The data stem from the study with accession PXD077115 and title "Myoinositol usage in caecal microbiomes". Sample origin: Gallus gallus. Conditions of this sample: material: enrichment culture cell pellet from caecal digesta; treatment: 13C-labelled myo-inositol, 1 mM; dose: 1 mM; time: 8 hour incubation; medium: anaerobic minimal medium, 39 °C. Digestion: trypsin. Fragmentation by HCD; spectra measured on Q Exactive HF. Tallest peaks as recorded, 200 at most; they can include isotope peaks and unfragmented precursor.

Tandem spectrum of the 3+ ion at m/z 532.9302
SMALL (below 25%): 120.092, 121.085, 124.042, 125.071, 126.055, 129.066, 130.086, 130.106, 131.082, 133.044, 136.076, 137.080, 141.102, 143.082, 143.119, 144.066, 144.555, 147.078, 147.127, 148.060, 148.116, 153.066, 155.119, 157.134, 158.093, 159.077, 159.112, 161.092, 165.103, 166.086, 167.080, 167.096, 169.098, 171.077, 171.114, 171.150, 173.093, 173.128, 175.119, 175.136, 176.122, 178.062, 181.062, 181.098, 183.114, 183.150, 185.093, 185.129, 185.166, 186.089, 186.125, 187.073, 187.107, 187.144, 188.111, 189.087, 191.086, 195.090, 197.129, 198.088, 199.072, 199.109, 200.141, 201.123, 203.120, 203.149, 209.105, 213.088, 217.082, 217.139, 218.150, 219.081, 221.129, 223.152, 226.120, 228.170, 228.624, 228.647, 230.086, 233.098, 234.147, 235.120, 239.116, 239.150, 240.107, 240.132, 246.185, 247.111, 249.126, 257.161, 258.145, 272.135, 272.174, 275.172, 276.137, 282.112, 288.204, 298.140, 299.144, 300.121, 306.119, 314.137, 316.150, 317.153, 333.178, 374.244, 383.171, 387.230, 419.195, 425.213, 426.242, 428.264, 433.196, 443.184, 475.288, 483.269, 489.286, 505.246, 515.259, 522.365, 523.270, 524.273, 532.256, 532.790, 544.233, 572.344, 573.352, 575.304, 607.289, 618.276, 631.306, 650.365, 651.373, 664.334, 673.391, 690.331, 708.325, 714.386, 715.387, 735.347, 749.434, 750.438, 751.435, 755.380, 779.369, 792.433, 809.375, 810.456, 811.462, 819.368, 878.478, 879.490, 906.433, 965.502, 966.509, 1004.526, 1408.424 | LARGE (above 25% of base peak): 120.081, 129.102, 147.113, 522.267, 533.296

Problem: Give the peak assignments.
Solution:
y1+	147.11
y2+	275.17
y3+	374.24
y4+	475.29
y5+	572.34
y6+	673.39
y7+	810.46
y9+	1004.53
b2+	217.08
y1-H2O+	129.10
y1-NH3+	130.09
y2-H2O+	257.16
y2-NH3+	258.15
y7-H2O+	792.43
b2-H2O+	199.07
b3-H2O+	300.12
a2+	189.09
GHHT internal	433.20
immonium F	120.08
immonium F isotope	121.09
y1-H2O+ isotope	130.11
y1+ isotope	148.12
y5+ isotope	573.35
y7+ isotope	811.46

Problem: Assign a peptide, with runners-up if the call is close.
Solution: ESTFQGHHTPTVQK
ID confidence: 0.99

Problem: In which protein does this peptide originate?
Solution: Cytochrome c oxidase subunit 3 (MT-CO3, P18945), residues 64 to 77 (shared; other genes: 2).

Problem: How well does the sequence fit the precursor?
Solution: Calculated m/z 532.9303 implies an error of -0.3 ppm.

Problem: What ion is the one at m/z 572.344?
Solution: m/z 572.344 is y5+: the last 5 residues (PTVQK), charge 1+.